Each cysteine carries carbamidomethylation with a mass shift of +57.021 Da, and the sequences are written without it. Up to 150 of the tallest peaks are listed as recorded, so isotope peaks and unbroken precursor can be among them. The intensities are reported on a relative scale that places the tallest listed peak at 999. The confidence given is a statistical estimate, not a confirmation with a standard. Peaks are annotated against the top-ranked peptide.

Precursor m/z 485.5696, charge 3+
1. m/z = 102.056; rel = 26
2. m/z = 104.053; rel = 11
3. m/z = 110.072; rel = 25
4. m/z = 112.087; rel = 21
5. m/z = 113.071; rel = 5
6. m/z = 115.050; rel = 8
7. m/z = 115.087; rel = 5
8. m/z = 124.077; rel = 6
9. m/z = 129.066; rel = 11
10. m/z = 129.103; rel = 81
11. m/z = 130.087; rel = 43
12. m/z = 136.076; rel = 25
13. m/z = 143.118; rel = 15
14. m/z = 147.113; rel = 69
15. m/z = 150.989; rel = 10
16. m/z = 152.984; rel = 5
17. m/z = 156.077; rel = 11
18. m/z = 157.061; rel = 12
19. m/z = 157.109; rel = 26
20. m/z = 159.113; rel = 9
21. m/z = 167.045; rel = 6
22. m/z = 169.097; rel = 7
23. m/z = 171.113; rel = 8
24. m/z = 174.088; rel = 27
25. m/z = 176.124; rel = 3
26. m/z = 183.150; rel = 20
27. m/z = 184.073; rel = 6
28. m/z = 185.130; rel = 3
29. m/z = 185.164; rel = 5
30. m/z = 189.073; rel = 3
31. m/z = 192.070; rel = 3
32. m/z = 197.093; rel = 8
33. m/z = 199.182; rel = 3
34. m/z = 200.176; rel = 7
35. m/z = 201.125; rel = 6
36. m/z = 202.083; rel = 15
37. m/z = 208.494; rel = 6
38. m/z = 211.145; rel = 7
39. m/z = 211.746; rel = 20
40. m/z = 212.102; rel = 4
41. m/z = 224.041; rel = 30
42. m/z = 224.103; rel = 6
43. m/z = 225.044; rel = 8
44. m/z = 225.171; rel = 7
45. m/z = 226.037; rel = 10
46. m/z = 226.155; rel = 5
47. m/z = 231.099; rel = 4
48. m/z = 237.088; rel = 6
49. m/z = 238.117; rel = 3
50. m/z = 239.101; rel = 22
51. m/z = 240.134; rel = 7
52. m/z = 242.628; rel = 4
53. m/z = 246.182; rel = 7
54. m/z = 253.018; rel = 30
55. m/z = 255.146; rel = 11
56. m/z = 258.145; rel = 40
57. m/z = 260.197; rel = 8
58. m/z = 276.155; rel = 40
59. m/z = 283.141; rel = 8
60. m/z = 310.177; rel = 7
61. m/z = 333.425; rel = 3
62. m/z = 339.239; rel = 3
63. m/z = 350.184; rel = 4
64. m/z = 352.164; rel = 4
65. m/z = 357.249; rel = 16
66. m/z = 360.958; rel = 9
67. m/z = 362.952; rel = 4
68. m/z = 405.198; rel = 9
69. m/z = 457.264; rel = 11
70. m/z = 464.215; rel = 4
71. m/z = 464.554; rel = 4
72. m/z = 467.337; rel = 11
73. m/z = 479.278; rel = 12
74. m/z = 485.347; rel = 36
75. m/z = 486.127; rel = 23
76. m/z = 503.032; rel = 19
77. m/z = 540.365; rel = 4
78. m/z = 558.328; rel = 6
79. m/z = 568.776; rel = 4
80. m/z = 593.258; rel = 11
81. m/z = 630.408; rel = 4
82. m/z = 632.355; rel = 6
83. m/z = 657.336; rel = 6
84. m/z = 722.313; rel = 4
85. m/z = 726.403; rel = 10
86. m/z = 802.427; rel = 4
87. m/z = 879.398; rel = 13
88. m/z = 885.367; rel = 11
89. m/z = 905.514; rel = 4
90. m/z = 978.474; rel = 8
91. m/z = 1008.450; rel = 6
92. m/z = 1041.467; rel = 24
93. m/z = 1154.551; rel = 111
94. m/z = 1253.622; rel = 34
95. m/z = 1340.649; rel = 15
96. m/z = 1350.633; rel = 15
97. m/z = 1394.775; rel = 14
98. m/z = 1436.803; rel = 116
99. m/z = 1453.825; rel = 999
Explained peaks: 147.11 = y1, 276.16 = y2, 405.20 = y3, 593.26 = y5, 885.37 = y7, 1041.47 = y8, 1154.55 = y9, 1253.62 = y10, 1340.65 = y11, 202.08 = b2, 129.10 = y1-H2O, 130.09 = y1-NH3, 258.15 = y2-H2O, 568.78 = y9-H2O++, 184.07 = b2-H2O, 283.14 = b3-H2O, 174.09 = a2, 102.06 = Imm-E, 104.05 = Imm-M, 112.09 = Imm-R-NH3, 136.08 = Imm-Y
ID: NSVIRYEGMEEK - 0.99
Precursor mass error: -0.1 ppm | Intensity explained: 26% | Cleavages seen: 9 of 11 | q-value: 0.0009 | Precursor neutral mass: 1453.687 Da

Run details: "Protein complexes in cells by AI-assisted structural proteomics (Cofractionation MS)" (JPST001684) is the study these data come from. The sample was prepared from Bacillus subtilis subsp. subtilis str. 168. Recorded for this sample: strain: 168. Cleaved with trypsin. Instrument for these spectra: Q Exactive.